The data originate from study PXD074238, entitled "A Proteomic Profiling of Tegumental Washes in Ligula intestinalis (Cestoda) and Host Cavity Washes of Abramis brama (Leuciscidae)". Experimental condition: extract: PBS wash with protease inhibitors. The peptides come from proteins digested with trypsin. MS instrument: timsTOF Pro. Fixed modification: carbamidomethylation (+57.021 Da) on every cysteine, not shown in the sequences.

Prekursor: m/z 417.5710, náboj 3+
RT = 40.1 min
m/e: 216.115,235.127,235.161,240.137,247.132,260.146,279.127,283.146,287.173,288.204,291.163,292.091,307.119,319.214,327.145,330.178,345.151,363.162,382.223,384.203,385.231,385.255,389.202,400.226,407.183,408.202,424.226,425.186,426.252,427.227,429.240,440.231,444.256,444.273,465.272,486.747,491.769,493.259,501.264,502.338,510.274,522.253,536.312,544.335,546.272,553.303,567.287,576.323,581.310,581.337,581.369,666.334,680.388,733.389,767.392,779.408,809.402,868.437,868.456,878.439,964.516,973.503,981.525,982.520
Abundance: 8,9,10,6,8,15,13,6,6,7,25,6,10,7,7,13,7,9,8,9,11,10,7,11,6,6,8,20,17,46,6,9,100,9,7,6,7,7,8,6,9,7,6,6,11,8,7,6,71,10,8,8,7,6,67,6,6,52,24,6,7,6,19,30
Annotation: {"444.256": "y4", "581.310": "y5 +H", "291.163": "y5^2", "767.392": "y6 +W", "384.203": "y6^2", "868.437": "y7 +T", "981.525": "y8 +I", "576.323": "y10^2 +GI", "330.178": "y3-17", "426.252": "y4-18", "427.227": "y4-17", "964.516": "y8-17"}
Proposed sequence: VGIITWHPTAR
P(correct): 99%
Also possible: none
Elemental formula: C58H91N17O14
Calculated monoisotopic mass: 1249.6931 Da
Explained intensity: 49%
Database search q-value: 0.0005